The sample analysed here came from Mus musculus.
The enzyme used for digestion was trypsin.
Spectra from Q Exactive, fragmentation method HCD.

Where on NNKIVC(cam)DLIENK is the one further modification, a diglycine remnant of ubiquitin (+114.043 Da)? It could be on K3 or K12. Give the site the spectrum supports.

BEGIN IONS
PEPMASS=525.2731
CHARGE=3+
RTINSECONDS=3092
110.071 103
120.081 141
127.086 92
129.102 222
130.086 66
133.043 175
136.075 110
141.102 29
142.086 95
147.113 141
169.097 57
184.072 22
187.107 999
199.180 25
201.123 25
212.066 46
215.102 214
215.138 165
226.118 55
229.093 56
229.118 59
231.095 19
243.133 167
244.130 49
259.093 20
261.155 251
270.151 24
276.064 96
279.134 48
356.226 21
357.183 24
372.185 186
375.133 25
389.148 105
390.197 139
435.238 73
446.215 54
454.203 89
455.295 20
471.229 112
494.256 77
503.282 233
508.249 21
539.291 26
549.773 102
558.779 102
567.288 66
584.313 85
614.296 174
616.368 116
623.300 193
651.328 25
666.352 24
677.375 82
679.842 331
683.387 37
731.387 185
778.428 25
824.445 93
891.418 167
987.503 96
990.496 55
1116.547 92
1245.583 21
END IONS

Modification site K3, peptide NNK(gg)IVC(cam)DLIENK. Putting the modification on K3 matches y4 at 503.282, y6 at 731.387 and y7 at 891.418; putting it on K12 does not.

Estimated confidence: near certain, 99%
Assigned peaks: 129.102 -> y1-H2O | 130.086 -> y1-NH3 | 133.043 -> immonium C(cam) | 147.113 -> y1 | 212.066 -> b2-NH3 | 229.093 -> b2 | 244.130 -> y2-NH3 | 261.155 -> y2 | 372.185 -> y3-H2O | 375.133 -> int(VC(cam)D) | 389.148 -> int(C(cam)DL) | 390.197 -> y3 | 446.215 -> y7 2+ | 454.203 -> b3-NH3 | 455.295 -> int(K(gg)IV) | 471.229 -> b3 | 503.282 -> y4 | 567.288 -> b4-NH3 | 584.313 -> b4 | 616.368 -> y5 | 666.352 -> b5-NH3 | 683.387 -> b5 | 731.387 -> y6 | 891.418 -> y7 | 990.496 -> y8